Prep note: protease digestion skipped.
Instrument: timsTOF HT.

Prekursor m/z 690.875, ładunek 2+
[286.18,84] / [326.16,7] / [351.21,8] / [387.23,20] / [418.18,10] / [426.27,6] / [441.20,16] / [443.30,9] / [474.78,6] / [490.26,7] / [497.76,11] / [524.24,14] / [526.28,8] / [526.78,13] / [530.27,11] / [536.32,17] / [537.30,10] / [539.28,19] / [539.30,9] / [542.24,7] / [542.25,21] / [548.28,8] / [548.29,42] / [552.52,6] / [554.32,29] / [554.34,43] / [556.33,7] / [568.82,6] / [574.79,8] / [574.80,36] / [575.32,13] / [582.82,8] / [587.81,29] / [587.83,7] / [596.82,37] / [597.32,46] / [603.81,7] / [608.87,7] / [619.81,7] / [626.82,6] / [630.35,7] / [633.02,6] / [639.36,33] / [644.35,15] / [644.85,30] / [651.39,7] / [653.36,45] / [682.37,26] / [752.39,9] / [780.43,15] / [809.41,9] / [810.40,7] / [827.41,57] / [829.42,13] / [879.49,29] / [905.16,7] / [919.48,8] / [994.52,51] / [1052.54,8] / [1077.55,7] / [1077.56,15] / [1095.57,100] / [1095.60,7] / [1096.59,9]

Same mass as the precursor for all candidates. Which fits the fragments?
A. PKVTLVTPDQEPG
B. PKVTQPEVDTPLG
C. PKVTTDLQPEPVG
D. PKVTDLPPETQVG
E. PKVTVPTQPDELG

Answer B: PKVTQPEVDTPLG. Matched ions (b and y): 2 for A, 14 for B, 2 for C, 2 for D and 4 for E.

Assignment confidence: 99%
Marked peaks: 286.18 (y3), 387.23 (y4), 426.27 (b4), 441.20 (internal PEVD), 497.76 (b9(2+)), 536.32 (b5-18), 537.30 (b5-17), 539.28 (b10-18(2+)), 542.24 (internal PEVDT), 548.29 (b10(2+)), 554.32 (b5), 587.81 (b11-18(2+)), 596.82 (b11(2+)), 597.32 (b11(2+) iso1), 644.35 (b12-18(2+)), 644.85 (b12-17(2+)), 651.39 (b6), 653.36 (b12(2+)), 682.37 (parent-17(2+)), 780.43 (b7), 809.41 (y8-18), 827.41 (y8), 879.49 (b8), 994.52 (b9), 1077.56 (b10-18), 1095.57 (b10)